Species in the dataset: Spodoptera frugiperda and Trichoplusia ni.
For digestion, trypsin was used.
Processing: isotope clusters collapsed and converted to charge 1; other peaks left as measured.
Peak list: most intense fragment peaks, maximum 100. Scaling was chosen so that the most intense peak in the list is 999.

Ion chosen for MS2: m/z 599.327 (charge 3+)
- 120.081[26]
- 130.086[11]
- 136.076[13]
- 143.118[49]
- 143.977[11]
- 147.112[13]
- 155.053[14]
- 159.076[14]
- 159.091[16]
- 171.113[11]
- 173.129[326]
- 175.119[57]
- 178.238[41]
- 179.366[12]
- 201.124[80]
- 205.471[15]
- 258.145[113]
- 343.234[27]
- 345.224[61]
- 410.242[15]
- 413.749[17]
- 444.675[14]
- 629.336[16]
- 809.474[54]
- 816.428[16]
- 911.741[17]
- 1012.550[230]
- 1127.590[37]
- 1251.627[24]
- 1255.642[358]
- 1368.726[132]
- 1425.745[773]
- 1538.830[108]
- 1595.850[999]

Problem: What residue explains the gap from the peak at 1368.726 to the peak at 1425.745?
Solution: Spacing 57.019 -> glycine (G), residue mass 57.021.

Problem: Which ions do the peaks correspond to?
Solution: 175.119 -> y1, 345.224 -> y3, 413.749 -> y7^2+, 1012.550 -> y9, 1127.590 -> y10, 1255.642 -> y12, 1368.726 -> y13, 1425.745 -> y14, 1538.830 -> y15, 1595.850 -> y16, 201.124 -> b2, 258.145 -> b3, 410.242 -> b5-18, 173.129 -> a2, 143.118 -> internal IG-28, 171.113 -> internal IG

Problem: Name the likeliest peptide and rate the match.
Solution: SIGLGLGAN(deam)GEPLRDVAR
Probability: 0.98

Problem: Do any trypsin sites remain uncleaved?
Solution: The missed-cleavage count is 1, with no cut after R14.

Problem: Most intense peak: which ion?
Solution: That's y16 at m/z 1595.850, in other words the last 16 residues (GLGLGANGEPLRDVAR), charge 1+.

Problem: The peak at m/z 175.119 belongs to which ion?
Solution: For m/z 175.119, the assignment is y1: the last residue (R), charge 1+.

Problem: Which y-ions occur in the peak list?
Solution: y1, y3, y7, y9, y10, y12, y13, y14, y15 and y16.